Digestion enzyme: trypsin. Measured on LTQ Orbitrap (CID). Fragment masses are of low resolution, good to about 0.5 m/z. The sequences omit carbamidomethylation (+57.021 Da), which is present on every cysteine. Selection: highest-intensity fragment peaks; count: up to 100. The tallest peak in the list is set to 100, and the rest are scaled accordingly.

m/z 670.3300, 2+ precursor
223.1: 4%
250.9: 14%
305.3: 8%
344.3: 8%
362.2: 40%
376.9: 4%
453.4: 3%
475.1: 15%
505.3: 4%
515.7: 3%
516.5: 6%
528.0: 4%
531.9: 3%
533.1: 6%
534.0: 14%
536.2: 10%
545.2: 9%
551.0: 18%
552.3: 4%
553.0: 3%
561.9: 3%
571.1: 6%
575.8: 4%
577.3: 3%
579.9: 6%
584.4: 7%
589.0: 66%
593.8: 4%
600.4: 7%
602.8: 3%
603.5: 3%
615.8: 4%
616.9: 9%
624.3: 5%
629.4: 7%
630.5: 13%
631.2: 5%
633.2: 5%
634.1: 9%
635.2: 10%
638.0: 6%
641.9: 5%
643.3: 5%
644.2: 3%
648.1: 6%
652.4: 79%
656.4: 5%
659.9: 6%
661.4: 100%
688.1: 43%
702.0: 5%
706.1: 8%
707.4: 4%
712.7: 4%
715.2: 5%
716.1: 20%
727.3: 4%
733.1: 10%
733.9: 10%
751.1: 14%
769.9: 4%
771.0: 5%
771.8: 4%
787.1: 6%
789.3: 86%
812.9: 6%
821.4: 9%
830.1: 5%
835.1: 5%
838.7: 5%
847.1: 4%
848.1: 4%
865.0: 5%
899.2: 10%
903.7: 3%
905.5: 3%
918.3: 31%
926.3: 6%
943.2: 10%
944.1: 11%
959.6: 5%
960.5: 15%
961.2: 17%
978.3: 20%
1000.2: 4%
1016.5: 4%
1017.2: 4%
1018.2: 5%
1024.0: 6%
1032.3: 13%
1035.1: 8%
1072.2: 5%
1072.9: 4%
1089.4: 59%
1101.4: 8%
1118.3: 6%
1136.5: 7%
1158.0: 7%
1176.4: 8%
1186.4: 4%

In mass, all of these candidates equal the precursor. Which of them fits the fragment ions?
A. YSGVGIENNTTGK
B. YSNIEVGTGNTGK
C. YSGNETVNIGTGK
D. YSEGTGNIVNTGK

Option C.

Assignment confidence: 99%
Assigned peaks: 250.9 b2+; 362.2 y4+; 475.1 y5+; 533.1 b5-H2O+; 534.0 b5-NH3+; 536.2 y11-H2O++; 545.2 y11++; 551.0 b5+; 571.1 y6-H2O+; 589.0 y6+; 634.1 b6-H2O+; 635.2 b6-NH3+; 661.4 p-H2O++; 688.1 y7+; 733.1 b7-H2O+; 751.1 b7+; 789.3 y8+; 848.1 b8-NH3+; 918.3 y9+; 960.5 b9-H2O+; 961.2 b9-NH3+; 978.3 b9+; 1017.2 b10-H2O+; 1032.3 y10+; 1089.4 y11+; 1118.3 b11-H2O+; 1136.5 b11+